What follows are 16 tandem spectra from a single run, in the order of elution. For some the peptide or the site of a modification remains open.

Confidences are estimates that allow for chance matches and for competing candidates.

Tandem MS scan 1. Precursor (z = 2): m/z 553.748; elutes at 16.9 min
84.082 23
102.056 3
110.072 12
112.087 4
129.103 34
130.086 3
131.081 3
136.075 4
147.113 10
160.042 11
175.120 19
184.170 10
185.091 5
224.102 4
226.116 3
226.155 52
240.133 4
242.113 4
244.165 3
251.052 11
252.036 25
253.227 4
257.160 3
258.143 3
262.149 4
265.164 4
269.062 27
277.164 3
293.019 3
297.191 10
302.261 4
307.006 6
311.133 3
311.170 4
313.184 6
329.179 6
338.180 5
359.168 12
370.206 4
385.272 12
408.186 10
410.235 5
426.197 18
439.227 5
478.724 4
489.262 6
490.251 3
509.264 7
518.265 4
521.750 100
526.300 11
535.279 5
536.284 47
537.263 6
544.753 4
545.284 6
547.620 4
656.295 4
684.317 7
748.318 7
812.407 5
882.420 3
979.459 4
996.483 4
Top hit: none found

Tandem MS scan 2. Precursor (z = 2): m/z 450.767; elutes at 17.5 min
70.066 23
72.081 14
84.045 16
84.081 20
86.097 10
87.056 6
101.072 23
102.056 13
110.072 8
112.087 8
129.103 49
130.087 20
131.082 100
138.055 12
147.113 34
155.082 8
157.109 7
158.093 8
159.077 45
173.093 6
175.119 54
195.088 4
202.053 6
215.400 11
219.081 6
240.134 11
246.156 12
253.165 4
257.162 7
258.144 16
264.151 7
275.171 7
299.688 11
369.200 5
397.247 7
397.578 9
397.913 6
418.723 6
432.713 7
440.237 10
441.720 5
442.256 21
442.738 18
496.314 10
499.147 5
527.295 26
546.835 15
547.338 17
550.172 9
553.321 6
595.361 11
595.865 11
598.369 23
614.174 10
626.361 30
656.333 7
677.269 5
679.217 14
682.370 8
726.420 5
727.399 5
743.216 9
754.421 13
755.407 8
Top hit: none found

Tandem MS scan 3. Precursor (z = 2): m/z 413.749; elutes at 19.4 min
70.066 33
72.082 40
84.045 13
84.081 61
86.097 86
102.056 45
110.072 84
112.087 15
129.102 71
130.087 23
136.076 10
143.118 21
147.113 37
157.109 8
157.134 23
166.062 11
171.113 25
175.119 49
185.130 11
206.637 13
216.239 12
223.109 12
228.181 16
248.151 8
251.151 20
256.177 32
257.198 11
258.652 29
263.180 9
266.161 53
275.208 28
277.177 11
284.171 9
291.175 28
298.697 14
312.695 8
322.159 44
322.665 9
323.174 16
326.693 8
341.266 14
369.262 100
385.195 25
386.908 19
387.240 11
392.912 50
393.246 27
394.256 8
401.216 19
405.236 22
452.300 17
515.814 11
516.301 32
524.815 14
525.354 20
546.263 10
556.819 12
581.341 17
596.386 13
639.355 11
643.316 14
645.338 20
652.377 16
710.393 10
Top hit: unidentified

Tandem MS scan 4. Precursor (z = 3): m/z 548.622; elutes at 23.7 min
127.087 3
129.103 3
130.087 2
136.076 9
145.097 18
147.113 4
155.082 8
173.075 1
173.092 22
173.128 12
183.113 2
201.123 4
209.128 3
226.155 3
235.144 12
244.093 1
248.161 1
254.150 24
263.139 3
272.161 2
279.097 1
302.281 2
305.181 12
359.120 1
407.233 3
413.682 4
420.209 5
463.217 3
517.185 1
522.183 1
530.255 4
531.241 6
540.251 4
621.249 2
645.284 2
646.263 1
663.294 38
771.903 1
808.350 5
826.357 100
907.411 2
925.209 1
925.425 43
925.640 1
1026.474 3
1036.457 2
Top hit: TSGGRPSSTPWGKPTK - moderate, 80%
Interpreted peaks: 147.113 = y1, 248.161 = y2, 407.233 = y7^2, 771.903 = y15^2, 129.103 = y1-H2O, 130.087 = y1-NH3

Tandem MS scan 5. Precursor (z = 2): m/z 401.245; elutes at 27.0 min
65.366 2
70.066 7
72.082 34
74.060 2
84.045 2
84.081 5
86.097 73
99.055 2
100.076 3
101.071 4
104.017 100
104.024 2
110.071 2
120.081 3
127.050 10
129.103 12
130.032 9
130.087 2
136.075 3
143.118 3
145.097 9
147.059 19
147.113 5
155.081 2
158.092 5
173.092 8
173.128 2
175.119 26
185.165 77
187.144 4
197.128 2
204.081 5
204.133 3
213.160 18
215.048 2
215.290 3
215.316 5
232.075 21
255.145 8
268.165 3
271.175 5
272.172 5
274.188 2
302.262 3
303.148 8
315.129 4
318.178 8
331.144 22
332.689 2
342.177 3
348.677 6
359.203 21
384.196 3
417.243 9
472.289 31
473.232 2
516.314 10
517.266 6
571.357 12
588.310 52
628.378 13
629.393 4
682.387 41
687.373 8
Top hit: ATLVVNGK - high, 95%
Calculated monoisotopic mass: 800.4756 Da; Protein match: Glutathione peroxidase (GPX, D7G2W3)
Interpreted peaks: 147.113 = y1, 204.133 = y2, 318.178 = y3, 417.243 = y4, 516.314 = y5, 629.393 = y6, 173.092 = b2, 129.103 = y1-H2O, 130.087 = y1-NH3, 155.081 = b2-H2O, 268.165 = b3-H2O, 145.097 = a2, 72.082 = Imm-V, 74.060 = Imm-T, 84.081 = Imm-K-NH3, 86.097 = Imm-L/I

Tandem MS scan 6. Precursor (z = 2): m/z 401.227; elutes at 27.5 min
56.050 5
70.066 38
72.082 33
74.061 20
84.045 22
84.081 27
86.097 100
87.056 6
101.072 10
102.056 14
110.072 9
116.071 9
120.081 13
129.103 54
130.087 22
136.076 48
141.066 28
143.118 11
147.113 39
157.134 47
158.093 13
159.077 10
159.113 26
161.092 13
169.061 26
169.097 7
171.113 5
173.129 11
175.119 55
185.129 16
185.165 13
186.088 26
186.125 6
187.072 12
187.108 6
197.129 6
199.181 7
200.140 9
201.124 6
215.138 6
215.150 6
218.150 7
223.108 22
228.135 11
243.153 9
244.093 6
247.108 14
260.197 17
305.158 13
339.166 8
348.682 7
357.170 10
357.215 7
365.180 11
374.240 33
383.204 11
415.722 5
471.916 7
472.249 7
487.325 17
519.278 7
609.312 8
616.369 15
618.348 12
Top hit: ANEINIK - high, 90%
Calculated monoisotopic mass: 800.4392 Da; Protein match: Uncharacterized protein (Esi_0062_0090, D8LR53)
Interpreted peaks: 147.113 = y1, 260.197 = y2, 374.240 = y3, 487.325 = y4, 616.369 = y5, 186.088 = b2, 129.103 = y1-H2O, 130.087 = y1-NH3, 357.215 = y3-NH3, 169.061 = b2-NH3, 158.093 = a2, 84.045 = Imm-E-H2O, 84.081 = Imm-K-NH3, 86.097 = Imm-L/I, 87.056 = Imm-N, 102.056 = Imm-E

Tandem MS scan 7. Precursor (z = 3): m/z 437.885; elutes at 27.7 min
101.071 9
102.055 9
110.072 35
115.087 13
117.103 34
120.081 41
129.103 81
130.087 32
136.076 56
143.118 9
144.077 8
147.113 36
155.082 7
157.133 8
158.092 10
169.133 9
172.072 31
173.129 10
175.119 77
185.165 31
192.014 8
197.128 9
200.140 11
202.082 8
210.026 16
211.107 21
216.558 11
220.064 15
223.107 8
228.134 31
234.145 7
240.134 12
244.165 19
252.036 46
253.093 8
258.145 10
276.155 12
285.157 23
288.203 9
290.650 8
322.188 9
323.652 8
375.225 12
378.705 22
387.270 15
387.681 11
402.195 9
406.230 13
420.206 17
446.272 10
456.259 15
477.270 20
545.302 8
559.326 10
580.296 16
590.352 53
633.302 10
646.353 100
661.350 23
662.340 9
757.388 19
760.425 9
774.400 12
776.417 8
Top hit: KDHFYM[Oxidation]VVEK - low, 55%
Interpreted peaks: 147.113 = y1, 276.155 = y2, 375.225 = y3, 129.103 = y1-H2O, 130.087 = y1-NH3, 258.145 = y2-H2O, 102.055 = Imm-E, 110.072 = Imm-H, 120.081 = Imm-F, 136.076 = Imm-Y

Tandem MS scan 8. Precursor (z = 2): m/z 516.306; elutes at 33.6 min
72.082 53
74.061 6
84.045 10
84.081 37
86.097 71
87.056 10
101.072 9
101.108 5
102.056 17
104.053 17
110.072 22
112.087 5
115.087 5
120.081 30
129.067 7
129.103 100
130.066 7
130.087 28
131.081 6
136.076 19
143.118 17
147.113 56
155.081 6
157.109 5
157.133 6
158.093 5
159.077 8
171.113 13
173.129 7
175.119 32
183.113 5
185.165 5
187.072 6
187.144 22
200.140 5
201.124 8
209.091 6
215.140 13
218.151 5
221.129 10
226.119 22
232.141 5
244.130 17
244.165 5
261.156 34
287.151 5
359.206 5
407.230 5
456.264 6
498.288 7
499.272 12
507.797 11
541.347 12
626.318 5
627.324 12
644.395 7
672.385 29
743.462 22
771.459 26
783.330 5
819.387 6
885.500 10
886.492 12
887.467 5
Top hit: RGLITMVNK - moderate, 70%
Interpreted peaks: 147.113 = y1, 261.156 = y2, 541.347 = b5, 672.385 = b6, 771.459 = b7, 885.500 = b8, 129.103 = y1-H2O, 130.087 = y1-NH3, 244.130 = y2-NH3, 644.395 = a6, 743.462 = a7, 507.797 = precursor-NH3^2, 72.082 = Imm-V, 74.061 = Imm-T, 84.081 = Imm-K-NH3, 86.097 = Imm-L/I, 87.056 = Imm-N, 101.108 = Imm-K, 104.053 = Imm-M, 112.087 = Imm-R-NH3

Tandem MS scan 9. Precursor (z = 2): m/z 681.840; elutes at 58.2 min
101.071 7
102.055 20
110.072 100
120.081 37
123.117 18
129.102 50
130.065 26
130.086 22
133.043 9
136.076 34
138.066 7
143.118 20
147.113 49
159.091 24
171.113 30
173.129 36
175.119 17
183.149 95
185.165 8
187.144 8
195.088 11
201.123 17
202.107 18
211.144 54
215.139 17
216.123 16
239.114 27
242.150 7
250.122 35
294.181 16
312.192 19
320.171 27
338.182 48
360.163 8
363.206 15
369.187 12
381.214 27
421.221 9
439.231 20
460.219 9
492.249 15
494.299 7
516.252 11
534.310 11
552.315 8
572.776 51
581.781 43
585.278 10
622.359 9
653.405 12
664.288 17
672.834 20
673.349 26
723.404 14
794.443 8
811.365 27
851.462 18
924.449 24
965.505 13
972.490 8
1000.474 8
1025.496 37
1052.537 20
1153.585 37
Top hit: none found

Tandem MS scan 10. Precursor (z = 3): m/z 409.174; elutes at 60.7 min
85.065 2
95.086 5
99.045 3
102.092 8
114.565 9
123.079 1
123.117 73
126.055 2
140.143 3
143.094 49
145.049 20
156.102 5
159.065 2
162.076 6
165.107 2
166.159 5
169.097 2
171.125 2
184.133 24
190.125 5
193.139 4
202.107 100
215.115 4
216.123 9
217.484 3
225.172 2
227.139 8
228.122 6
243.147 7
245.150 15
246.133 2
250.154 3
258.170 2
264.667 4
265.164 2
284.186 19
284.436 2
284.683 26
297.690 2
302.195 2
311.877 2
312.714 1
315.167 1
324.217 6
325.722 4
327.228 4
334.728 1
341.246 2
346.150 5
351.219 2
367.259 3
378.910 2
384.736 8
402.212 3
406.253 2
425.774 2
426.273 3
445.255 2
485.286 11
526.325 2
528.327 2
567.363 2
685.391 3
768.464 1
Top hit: no reliable match

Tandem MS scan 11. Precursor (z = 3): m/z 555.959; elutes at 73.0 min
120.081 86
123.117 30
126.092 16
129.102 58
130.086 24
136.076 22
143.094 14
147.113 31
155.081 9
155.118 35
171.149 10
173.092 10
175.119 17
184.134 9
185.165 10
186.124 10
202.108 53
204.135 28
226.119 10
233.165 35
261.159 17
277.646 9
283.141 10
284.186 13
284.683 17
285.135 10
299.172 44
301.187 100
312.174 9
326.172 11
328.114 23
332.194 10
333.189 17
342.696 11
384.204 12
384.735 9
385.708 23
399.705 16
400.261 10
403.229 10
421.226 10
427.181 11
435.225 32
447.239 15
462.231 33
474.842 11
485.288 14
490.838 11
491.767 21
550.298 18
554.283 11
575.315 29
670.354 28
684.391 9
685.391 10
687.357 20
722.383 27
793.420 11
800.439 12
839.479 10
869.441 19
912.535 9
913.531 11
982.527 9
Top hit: NFAITHPLDEGPINK - very low, 30%
Interpreted peaks: 147.113 = y1, 261.159 = y2, 982.527 = y9, 491.767 = y9^2, 129.102 = y1-H2O, 130.086 = y1-NH3, 120.081 = Imm-F

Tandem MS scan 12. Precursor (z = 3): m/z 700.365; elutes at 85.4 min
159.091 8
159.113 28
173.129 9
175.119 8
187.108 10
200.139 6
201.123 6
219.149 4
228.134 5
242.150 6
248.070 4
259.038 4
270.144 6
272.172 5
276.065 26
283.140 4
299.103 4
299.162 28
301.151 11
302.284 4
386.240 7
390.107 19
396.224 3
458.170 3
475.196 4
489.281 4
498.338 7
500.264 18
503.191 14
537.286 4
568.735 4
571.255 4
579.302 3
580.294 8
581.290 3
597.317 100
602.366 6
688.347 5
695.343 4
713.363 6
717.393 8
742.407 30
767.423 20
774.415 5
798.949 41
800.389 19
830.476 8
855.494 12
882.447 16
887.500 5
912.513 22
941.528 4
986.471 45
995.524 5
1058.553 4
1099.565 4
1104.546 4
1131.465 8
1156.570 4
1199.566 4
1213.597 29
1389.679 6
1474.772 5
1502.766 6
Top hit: GPGDAVRAGTLSMGDGGAVRVR - low, 40%
Interpreted peaks: 175.119 = y1, 1104.546 = y11, 688.347 = y14^2, 882.447 = b10, 995.524 = b11, 1213.597 = b13, 500.264 = y10-H2O^2

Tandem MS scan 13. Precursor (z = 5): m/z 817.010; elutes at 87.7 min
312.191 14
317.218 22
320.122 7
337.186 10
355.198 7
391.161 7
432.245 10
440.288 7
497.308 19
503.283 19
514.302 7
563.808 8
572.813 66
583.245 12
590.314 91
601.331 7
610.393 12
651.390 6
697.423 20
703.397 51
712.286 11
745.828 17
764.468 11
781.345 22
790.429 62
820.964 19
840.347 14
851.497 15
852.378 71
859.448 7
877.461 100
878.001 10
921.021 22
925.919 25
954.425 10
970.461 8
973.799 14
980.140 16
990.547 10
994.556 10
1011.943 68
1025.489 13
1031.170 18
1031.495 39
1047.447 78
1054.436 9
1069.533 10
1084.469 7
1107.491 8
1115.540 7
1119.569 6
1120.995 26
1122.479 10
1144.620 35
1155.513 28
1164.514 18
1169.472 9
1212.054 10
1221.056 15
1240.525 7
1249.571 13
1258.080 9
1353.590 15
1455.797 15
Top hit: unidentified

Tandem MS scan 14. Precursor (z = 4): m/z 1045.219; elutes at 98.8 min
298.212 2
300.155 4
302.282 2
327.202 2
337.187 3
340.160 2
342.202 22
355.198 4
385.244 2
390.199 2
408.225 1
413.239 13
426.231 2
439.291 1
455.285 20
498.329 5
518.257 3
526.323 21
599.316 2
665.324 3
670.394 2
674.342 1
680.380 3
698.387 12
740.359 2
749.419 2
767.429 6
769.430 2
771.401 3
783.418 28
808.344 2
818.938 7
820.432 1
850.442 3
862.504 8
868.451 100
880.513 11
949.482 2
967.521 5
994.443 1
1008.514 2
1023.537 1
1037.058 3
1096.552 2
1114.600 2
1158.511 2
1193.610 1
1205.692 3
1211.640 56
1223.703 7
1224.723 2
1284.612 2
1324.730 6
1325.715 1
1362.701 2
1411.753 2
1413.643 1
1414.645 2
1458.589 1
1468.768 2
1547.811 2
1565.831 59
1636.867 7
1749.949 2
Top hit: DLISGDEM[Oxidation]M[Oxidation]TDAFPQNPVVGNDGETVEGMFEVESSTAVK - low, 60%
Interpreted peaks: 820.432 = y8, 949.482 = y9, 1096.552 = y10, 1284.612 = y12, 1413.643 = y13, 342.202 = b3, 1414.645 = y13 13C
Probable co-eluting peptide: DIILAPGSLPFVPPGVQADGK (2+, m/z 1046.08): 390.199 = y4, 455.285 = b4, 518.257 = y5, 526.323 = b5, 674.342 = y7, 767.429 = b8, 771.401 = y8, 868.451 = y9, 880.513 = b9, 967.521 = y10, 1211.640 = y12, 1223.703 = b12, 1324.730 = y13, 1411.753 = y14, 1468.768 = y15, 1565.831 = y16, 1636.867 = y17, 1749.949 = y18

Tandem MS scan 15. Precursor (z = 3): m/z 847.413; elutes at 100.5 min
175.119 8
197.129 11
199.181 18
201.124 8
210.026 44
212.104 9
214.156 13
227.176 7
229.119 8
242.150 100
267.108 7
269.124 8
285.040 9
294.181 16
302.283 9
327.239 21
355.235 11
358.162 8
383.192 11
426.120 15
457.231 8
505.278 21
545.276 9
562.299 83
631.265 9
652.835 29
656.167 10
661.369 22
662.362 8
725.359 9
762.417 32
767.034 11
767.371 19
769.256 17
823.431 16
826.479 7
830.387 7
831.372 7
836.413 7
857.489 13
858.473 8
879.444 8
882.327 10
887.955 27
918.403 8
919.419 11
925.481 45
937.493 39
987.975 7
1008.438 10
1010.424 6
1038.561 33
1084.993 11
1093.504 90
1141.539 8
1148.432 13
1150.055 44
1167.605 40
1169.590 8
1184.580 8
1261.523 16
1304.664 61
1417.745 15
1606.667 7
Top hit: unidentified

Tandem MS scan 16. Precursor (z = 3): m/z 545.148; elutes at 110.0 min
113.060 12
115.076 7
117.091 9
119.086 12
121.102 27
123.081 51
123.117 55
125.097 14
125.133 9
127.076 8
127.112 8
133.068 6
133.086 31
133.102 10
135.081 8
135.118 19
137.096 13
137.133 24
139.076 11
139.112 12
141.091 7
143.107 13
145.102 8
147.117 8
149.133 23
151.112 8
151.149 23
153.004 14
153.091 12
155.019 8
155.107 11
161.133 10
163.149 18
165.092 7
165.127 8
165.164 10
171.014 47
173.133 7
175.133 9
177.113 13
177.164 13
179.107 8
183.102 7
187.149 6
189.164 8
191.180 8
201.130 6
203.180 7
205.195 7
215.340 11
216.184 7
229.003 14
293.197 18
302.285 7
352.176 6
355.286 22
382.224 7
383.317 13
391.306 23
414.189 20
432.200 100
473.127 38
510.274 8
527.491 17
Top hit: not identified

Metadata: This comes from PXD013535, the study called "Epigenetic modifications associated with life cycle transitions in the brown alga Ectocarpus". The sample originates from Ectocarpus siliculosus. Sample conditions: strain: Ec32; material: histones from isolated nuclei; extract: acid-extracted histones, SDS-PAGE gel band, protease digest. The proteins underwent trypsin digestion. Fragmentation was carried out by HCD, with Q Exactive HF-X as the instrument.